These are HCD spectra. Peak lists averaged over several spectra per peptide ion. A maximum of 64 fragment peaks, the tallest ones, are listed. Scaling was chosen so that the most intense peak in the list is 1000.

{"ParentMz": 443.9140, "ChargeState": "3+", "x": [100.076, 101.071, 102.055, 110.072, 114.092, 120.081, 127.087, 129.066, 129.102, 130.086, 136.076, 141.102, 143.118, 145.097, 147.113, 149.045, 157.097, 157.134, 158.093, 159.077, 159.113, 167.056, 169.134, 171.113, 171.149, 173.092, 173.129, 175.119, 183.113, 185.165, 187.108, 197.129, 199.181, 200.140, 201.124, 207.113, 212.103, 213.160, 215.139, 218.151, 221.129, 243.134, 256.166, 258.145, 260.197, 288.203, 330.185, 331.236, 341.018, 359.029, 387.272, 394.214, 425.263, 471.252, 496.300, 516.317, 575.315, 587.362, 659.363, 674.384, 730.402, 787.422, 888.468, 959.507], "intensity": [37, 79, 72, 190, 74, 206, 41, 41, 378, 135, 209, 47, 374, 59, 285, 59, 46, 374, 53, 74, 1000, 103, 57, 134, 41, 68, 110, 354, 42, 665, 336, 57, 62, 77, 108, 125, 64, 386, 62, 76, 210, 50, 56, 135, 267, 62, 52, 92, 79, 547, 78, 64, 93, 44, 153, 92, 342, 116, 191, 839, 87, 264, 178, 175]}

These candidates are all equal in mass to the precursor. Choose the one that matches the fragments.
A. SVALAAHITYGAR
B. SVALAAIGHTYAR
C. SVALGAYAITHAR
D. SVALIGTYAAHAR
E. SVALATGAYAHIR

E.

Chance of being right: 0.99
Ions assigned: {"159.11": "a2", "175.12": "y1", "187.11": "b2", "787.42": "y7", "136.08": "imm Y", "659.36": "y5", "110.07": "imm H", "888.47": "y8", "959.51": "y9", "496.30": "y4", "258.15": "b3", "425.26": "y3", "730.40": "y6", "394.21": "y7²⁺", "288.20": "y2", "256.17": "ALA internal", "158.09": "y1-NH3", "330.19": "y5²⁺", "471.25": "y9-H2O²⁺"}